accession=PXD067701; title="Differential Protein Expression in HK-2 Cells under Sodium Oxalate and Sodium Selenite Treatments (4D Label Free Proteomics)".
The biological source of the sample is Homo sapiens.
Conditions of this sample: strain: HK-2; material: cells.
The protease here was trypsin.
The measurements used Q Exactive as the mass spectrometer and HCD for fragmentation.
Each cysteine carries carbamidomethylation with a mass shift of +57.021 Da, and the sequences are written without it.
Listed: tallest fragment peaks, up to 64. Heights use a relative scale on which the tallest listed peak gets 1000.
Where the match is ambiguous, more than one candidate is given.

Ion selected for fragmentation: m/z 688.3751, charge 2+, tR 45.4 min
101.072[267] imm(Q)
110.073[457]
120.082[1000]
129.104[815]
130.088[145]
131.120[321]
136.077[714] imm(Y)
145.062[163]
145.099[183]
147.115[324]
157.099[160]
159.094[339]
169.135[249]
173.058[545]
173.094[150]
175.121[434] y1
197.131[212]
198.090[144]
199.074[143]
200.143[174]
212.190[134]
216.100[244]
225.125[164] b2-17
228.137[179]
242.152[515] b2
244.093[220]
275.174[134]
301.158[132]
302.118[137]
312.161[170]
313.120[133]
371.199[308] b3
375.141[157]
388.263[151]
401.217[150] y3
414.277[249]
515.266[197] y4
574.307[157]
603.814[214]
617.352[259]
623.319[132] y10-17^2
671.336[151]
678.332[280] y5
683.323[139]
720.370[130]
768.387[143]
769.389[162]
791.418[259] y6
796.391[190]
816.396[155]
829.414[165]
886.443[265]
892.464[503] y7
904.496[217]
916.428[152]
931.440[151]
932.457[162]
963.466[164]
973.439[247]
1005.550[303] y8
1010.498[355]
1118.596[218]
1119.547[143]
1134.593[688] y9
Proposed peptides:
  LQELTLYNPER - 99%
Mods: none
Formula: C61H98N16O20
Calculated monoisotopic mass: 1374.7143 Da
Precursor mass error: +15.5 ppm
Intensity explained: 30%
Bond coverage: 8 of 10
From protein: Insulin-like growth factor 2 mRNA-binding protein 3 (IGF2BP3, O00425)